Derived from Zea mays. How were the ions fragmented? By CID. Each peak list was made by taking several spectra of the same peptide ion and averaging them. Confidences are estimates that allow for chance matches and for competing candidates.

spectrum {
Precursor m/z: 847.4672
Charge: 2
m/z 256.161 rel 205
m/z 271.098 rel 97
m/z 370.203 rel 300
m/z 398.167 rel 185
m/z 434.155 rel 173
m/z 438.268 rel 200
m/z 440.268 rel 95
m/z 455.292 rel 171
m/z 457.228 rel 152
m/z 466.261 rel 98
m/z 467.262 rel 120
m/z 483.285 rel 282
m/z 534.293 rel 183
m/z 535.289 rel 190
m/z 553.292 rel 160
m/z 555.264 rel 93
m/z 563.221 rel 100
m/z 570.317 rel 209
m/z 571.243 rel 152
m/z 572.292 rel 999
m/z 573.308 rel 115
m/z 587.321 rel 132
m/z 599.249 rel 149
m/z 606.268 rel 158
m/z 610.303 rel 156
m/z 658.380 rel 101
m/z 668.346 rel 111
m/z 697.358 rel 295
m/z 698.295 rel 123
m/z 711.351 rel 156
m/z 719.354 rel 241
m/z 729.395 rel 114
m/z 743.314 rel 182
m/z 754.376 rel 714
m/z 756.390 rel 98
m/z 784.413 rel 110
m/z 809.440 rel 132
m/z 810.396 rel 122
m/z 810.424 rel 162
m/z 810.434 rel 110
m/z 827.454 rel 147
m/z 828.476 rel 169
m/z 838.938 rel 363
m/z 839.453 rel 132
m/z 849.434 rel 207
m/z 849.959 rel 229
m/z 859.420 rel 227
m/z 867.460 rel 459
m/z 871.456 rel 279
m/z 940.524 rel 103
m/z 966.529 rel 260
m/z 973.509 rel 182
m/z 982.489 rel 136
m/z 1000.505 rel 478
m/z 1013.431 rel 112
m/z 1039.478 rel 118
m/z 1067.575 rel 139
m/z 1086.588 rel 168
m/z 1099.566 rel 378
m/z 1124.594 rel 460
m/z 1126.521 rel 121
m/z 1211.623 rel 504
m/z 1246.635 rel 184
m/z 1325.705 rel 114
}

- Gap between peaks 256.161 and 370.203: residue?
  With a residue mass of 114.043, asparagine (N) matches the gap of 114.042.

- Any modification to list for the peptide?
  No modification to report.

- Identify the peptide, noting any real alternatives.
  AALNLSGTVLGYYPVR
How sure: almost certain

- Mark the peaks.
  y6	754.376
y11	1211.623
y10	1124.594
y7	867.460
precursor-NH3^2	838.938
b4	370.203
y5	697.358
b5	483.285
y8	966.529
b6	570.317
b3	256.161
y4	534.293
a5	455.292
b6-NH3	553.292
b7-NH3	610.303
b8-NH3	711.351
b9	827.454
y9	1067.575
b9-H2O	809.440
precursor-NH3^2+i	839.453
b9-NH3	810.434
b10	940.524
b5-NH3	466.261

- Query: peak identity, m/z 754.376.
  For m/z 754.376, the assignment is y6: the last 6 residues (GYYPVR), charge 1+.